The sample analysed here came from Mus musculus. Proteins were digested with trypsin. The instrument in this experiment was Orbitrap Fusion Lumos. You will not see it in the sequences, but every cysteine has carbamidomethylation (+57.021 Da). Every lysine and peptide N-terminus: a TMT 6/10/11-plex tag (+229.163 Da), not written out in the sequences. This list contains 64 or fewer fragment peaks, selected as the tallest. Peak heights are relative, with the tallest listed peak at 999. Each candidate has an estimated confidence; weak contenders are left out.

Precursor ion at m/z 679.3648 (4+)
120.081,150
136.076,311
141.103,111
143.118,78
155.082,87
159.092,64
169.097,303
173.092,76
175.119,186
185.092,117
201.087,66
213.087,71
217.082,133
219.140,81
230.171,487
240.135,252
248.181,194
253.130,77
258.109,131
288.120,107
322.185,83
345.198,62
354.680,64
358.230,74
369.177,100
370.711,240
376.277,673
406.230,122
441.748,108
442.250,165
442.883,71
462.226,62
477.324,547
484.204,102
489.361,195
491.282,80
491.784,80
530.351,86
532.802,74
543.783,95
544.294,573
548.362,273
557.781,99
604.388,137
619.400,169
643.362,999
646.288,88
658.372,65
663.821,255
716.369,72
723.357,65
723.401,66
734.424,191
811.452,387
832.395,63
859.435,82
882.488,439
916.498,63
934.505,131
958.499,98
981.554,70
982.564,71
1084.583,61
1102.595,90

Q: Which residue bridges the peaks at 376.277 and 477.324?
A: The residue mass of threonine (T) is 101.048, which matches the gap of 101.047.

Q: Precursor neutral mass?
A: The value is 2713.430 Da, the product of (m/z − 1.00728) and 4.

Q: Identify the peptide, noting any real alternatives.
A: QADVPAAVTDAAATTPAAEDAATK
Reliability: 0.99

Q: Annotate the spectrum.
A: PA-CO internal = 141.10, AT-H2O internal = 155.08, PA internal = 169.10, AT internal = 173.09, AE internal = 201.09, TD internal = 217.08, whole tag = 230.17, PAA internal = 240.14, DAA internal = 258.11, TDA internal = 288.12, b1 = 358.23, PAAE internal = 369.18, y1 = 376.28, y2 = 477.32, PAAED internal = 484.20, y3-H2O = 530.35, b3 = 544.29, y3 = 548.36, y4 = 619.40, b4 = 643.36, y5 = 734.42, b6 = 811.45, b7 = 882.49, y7-H2O = 916.50, y7 = 934.51, b8 = 981.55, b8 13C = 982.56, y9-H2O = 1084.58, y9 = 1102.60

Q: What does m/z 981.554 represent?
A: Ion: b8. m/z: 981.554. Corresponds to the first 8 residues (QADVPAAV), charge 1+.

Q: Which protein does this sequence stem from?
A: Neuromodulin (Gap43, P06837), residues 158 to 181.